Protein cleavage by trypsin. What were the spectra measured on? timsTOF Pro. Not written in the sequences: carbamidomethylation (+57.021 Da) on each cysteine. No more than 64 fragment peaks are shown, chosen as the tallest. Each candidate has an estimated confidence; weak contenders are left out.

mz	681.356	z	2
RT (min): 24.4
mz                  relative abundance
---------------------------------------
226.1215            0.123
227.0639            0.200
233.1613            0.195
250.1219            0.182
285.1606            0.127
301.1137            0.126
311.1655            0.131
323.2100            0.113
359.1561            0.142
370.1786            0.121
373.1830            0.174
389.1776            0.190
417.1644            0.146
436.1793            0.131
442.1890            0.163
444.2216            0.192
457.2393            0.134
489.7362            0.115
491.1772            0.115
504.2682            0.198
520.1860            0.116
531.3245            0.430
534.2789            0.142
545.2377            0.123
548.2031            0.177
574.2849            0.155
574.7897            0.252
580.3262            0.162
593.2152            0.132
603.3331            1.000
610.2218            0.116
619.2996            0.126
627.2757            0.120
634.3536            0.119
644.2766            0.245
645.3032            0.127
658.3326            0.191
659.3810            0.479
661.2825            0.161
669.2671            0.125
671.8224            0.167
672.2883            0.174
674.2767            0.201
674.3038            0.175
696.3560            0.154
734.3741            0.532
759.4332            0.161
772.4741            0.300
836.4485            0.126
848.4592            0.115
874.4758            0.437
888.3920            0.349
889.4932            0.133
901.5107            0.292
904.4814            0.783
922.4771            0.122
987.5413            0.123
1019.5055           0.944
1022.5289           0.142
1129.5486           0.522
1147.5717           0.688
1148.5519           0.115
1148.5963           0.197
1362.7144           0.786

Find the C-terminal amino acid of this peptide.
The residue is lysine (K).

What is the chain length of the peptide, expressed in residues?
A total of 12 residues.

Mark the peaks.
504.27,y4
603.33,y5 +V
734.37,y6 +M
904.48,y8 +GL
1019.51,y9 +D
1147.57,y10 +Q
574.28,y10++
1129.55,y10-H2O
301.11,internal-QDG

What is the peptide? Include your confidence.
TLQDGLMVEDLK
Confidence: almost certain

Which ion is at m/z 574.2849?
At m/z 574.2849: y10++, corresponding to the last 10 residues (QDGLMVEDLK), charge 2+.